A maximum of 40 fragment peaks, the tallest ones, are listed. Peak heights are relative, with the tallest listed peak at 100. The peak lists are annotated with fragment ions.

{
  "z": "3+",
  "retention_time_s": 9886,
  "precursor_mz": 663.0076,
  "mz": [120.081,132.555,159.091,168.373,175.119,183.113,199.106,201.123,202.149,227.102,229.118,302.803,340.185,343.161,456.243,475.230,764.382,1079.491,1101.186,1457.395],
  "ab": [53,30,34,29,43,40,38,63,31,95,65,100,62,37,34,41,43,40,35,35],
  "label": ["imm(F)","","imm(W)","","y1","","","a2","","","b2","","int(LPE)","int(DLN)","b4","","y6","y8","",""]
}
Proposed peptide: LDLNLPEIWEFAAYHR [fairly high, 90%]
PTMs: none
Formula: C94H135N23O25
Calculated monoisotopic mass: 1985.9999 Da
Error: +0.5 ppm
Species: Proteus mirabilis
Neutral mass: 1986.001 Da
Residues whose order the peaks leave open: L1-D2, L3-N4, L5-I8, W9-E10, F11-H15

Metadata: Organisms in this study: Candida albicans and Proteus mirabilis HI4320. Recorded for this sample: strain: HI4320; medium: KBM cell culture medium; treatment: none (unconditioned medium); time: 5 h. The proteins were cleaved with trypsin. The instrument was Q Exactive HF.